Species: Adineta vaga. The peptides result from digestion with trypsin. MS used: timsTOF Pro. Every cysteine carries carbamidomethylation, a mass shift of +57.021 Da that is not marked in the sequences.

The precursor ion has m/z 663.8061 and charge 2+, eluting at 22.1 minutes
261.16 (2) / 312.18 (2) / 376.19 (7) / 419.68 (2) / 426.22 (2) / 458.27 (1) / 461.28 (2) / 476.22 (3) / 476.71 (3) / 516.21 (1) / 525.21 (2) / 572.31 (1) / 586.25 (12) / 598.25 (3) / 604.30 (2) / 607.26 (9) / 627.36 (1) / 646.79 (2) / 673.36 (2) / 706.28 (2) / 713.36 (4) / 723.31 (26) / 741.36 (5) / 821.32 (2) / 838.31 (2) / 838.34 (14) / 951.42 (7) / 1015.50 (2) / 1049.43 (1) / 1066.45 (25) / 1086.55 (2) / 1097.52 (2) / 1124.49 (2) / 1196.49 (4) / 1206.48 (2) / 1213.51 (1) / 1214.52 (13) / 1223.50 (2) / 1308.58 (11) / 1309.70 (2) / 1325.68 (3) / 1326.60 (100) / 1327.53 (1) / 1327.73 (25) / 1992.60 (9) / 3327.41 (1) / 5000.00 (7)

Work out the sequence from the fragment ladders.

Precursor m/z 663.8061, charge 2+, neutral mass 1325.598 Da.

y series read C-terminus first; origin at water plus a proton (19.018):
y2 312.18: +293.16 = a gap, perhaps H + R
y3 426.22: +114.04 = N
y4 586.25: +160.03 = C(+57.02)
y5 723.31: +137.06 = H
y6 838.34: +115.03 = D
y7 951.42: +113.08 = L/I
y8 1066.45: +115.03 = D
y9 1213.51: +147.06 = F
From the final y ion to the full peptide (MH+): 113.09 = L/I

b series, N-terminal end first, starting from the mass of a proton (1.007):
b2 261.16: +260.15 = a gap, perhaps F + L/I
b3 376.19: +115.03 = D
b5 604.30: +228.11 = a gap, perhaps D + L/I, or E + V, or M + P
b6 741.36: +137.06 = H

Combined: LFDLDHCN{293.16}. These steps give only the mass of each gap. Read L as L or I.

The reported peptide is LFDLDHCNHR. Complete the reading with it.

HR weighs 293.160, for the gap of 293.16.
Its calculated mass is 1325.594 Da, and the precursor gives 1325.598.

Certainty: firm, 99%
What each peak is: [(261.16, "b2"), (312.18, "y2"), (376.19, "b3"), (419.68, "y6++"), (426.22, "y3"), (525.21, "y8-NH3++"), (586.25, "y4"), (598.25, "y9-H2O++"), (604.30, "b5"), (607.26, "y9++"), (706.28, "y5-NH3"), (713.36, "a6"), (723.31, "y5"), (741.36, "b6"), (838.34, "y6"), (951.42, "y7"), (1049.43, "y8-NH3"), (1066.45, "y8"), (1196.49, "y9-NH3"), (1213.51, "y9"), (1326.60, "prec")]